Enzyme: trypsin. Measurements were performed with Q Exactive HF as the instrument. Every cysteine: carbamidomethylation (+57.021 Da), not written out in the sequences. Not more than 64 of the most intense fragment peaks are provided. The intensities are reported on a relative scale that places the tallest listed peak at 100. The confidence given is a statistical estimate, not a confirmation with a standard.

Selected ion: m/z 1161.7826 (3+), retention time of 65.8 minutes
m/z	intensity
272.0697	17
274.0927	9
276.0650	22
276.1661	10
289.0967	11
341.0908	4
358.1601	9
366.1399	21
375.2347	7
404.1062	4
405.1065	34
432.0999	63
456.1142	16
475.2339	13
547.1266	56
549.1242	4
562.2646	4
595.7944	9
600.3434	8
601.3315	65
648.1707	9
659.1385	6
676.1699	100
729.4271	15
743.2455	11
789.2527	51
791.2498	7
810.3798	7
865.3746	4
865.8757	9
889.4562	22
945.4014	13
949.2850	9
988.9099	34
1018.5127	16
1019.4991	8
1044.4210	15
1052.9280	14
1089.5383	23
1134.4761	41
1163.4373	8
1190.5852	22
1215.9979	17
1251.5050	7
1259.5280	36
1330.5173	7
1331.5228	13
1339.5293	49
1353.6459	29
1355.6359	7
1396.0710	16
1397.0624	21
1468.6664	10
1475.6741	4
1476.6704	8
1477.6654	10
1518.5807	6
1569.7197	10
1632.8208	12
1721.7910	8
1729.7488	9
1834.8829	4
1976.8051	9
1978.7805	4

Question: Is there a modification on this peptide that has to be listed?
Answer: Yes. Mods: deamidation on Q24.

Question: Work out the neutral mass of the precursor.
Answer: First m/z − 1.00728, then × 3: 3482.326 Da.

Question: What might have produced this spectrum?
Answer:
  CQCDELCSYYQSCCTDYTAECKPQ(deam)VTR: 90%

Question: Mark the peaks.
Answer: [(276.1661, "y2"), (375.2347, "y3"), (601.3315, "y5"), (729.4271, "y6"), (889.4562, "y7"), (1018.5127, "y8"), (1089.5383, "y9"), (1190.5852, "y10"), (595.7944, "y10(2+)"), (1353.6459, "y11"), (1468.6664, "y12"), (1569.7197, "y13"), (1729.7488, "y14"), (865.3746, "y14(2+)"), (945.4014, "y15(2+)"), (1976.8051, "y16"), (988.9099, "y16(2+)"), (1052.9280, "y17(2+)"), (1134.4761, "y18(2+)"), (1215.9979, "y19(2+)"), (1259.5280, "y20(2+)"), (1339.5293, "y21(2+)"), (1396.0710, "y22(2+)"), (289.0967, "b2"), (1044.4210, "y17-17(2+)"), (1330.5173, "y21-18(2+)"), (272.0697, "b2-17"), (432.0999, "b3-17"), (547.1266, "b4-17"), (676.1699, "b5-17"), (789.2527, "b6-17"), (949.2850, "b7-17"), (276.0650, "int. CD"), (358.1601, "int. DEL"), (405.1065, "int. CDE")]

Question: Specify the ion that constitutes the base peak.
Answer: m/z 676.1699: b5-17, the first 5 residues (CQCDE), charge 1+ after loss of ammonia.